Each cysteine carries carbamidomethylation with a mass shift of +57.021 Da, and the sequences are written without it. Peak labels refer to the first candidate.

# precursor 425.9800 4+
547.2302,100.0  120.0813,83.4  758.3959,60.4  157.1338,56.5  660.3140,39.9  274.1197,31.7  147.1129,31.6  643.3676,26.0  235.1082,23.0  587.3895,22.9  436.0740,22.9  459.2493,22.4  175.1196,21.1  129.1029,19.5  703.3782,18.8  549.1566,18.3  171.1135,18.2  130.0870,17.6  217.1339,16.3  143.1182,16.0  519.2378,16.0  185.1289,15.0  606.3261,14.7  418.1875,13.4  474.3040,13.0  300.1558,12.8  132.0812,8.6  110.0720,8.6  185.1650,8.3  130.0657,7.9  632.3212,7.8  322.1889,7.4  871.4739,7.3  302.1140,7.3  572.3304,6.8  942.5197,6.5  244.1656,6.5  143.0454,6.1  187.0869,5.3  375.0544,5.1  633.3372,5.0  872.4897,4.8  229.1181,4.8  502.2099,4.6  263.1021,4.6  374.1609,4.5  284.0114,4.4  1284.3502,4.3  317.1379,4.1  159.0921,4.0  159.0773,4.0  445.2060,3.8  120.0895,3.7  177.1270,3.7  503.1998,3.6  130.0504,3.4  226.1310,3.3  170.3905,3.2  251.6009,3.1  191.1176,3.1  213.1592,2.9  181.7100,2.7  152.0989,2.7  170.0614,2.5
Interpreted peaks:
547.2302,b4
120.0813,imm(F)
758.3959,y6
157.1338,internal AI-CO
660.3140,b5
274.1197,b4 2+
643.3676,y5
459.2493,y3
175.1196,y1
171.1135,internal VA
143.1182,internal VA-CO
519.2378,a4
185.1289,internal AI
418.1875,b3
300.1558,internal AID
110.0720,imm(H)
185.1650,internal IV-CO
632.3212,a5
322.1889,y2
871.4739,y7
572.3304,y4
942.5197,y8
229.1181,internal ID
317.1379,b2
213.1592,internal IV
Peptide: RCTEIVAIDALHFR
Reliability: almost certain, 99%
Mods: only the fixed ones; Calculated monoisotopic mass: 1699.8828 Da; Mass error: +4.7 ppm; Backbone bonds with an ion: 12 of 13; Source protein: Poly(ADP-ribose) glycohydrolase (PARG, Q86W56); Location: 817-830; Taxon: Homo sapiens

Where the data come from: organism=Homo sapiens. Recorded for this sample: strain: HEK293T; material: cells; method: Q Exactive, data-dependent MS/MS. Digest: trypsin. How were the ions fragmented? By HCD.